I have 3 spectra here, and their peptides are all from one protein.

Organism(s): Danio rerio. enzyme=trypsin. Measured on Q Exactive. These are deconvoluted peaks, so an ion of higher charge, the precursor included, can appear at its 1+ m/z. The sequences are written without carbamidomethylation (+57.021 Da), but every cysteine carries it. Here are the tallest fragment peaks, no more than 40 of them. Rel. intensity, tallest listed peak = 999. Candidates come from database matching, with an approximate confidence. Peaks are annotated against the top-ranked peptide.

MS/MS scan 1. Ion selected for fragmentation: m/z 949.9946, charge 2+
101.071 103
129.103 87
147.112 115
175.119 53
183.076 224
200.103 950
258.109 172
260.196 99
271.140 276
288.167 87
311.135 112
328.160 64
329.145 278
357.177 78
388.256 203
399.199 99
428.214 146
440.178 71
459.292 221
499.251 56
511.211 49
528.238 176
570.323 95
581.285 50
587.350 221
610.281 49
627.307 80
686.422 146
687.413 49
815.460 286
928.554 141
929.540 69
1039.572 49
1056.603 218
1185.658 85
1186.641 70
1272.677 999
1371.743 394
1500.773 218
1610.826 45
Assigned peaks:
ion	m/z
y1	147.112
y2	260.196
y4	388.256
y5	459.292
y6	587.350
y7	686.422
y8	815.460
y9	928.554
y10	1056.603
y11	1185.658
y12	1272.677
y13	1371.743
y14	1500.773
b2	200.103
b3	271.140
b4	399.199
b5	528.238
b6	627.307
y1-H2O	129.103
y6-NH3	570.323
y10-NH3	1039.572
y15-H2O	1610.826
b2-NH3	183.076
b5-NH3	511.211
b6-NH3	610.281
int(QE)	258.109
int(AQE-H2O)	311.135
int(QAQ)	328.160
int(AQE)	329.145
int(QEV)	357.177
int(AQEV)	428.214
immonium Q	101.071
Best candidate: AQAQEVSEQLEVQAGALK
ID confidence: very strong

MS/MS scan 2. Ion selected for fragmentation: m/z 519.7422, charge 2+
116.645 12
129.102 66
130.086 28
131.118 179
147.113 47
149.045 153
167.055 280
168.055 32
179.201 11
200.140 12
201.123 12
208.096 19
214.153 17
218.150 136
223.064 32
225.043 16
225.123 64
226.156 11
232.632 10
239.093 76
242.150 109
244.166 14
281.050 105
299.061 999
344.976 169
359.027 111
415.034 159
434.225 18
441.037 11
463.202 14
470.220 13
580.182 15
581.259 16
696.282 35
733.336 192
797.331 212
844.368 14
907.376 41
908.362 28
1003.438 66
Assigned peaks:
ion	m/z
y1	147.113
y2	218.150
y4	434.225
y5	581.259
y6	696.282
y7	797.331
y8++	463.202
b2	242.150
y1-H2O	129.102
y1-NH3	130.086
y2-H2O	200.140
y2-NH3	201.123
y7-CH4SO	733.336
y8-H2O	907.376
y8-NH3	908.362
b2-NH3	225.123
a2	214.153
Best candidate: LQTDM(ox)TDAK
ID confidence: very strong

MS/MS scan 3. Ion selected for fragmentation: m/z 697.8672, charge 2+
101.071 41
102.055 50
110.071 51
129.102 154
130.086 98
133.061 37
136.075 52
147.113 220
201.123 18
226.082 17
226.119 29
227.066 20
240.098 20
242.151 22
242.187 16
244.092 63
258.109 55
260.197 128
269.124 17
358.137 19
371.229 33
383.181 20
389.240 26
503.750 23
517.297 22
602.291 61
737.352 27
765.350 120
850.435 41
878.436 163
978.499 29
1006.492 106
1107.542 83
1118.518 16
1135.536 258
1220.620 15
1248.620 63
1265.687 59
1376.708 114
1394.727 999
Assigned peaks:
ion	m/z
y1	147.113
y2	260.197
y3	389.240
y4	517.297
y10	1265.687
b5	602.291
b6	765.350
b6++	383.181
b7	878.436
b8	1006.492
b8++	503.750
b9	1135.536
b10	1248.620
y1-H2O	129.102
y1-NH3	130.086
y2-H2O	242.187
y3-H2O	371.229
b2-NH3	269.124
b9-NH3	1118.518
a1	102.055
a6	737.352
a7	850.435
a8	978.499
a9	1107.542
a10	1220.620
precursor	1394.727
int(QE-H2O)	240.098
int(LQ)	242.151
int(QE)	258.109
immonium Q	101.071
immonium Y	136.075
Best candidate: ERSTQYLQELK
ID confidence: very strong

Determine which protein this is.
Apolipoprotein Eb (apoeb, O42364).

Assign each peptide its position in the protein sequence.
LQTDMTDAK (109-117), ERSTQYLQELK (118-128), AQAQEVSEQLEVQAGALK (210-227).

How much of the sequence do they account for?
Coverage: 38 of 281 residues, 14%.